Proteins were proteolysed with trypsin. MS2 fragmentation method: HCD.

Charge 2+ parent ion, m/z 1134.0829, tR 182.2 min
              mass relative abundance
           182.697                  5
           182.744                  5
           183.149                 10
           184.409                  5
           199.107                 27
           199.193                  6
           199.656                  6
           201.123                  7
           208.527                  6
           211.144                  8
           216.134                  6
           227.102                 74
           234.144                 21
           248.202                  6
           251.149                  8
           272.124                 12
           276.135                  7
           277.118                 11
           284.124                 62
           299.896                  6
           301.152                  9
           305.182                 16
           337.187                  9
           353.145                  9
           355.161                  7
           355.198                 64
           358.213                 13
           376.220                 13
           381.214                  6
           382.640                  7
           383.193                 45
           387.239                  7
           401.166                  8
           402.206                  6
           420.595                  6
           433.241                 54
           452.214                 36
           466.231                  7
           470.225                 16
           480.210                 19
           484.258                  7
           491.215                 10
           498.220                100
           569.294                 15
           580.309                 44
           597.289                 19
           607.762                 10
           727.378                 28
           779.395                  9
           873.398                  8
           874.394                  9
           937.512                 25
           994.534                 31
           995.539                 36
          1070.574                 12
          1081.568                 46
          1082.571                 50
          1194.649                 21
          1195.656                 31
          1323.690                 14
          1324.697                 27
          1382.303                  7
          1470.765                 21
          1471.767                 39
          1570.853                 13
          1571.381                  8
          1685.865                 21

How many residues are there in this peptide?
Length: 22 residues.

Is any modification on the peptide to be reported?
No modifications to list.

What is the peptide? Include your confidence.
1. SIPEGVDVFEISGPLFFGAASK | almost certain, 99%

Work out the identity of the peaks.
201.123 -> b2 | 216.134 -> y2-H2O | 234.144 -> y2 | 272.124 -> internal-GVD | 276.135 -> internal-FGA | 284.124 -> internal-PEG | 305.182 -> y3 | 355.198 -> internal-ISGP | 358.213 -> y4-H2O | 376.220 -> y4 | 383.193 -> internal-PEGV | 401.166 -> internal-EGVD | 433.241 -> y5 | 466.231 -> b5-H2O | 491.215 -> internal-DVFE | 498.220 -> internal-PEGVD | 580.309 -> y6 | 597.289 -> internal-PEGVDV | 727.378 -> y7 | 779.395 -> b8-H2O | 937.512 -> y9 | 994.534 -> y10 | 995.539 -> y10 iso1 | 1081.568 -> y11 | 1082.571 -> y11 iso1 | 1194.649 -> y12 | 1323.690 -> y13 | 1470.765 -> y14

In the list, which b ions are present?
b2.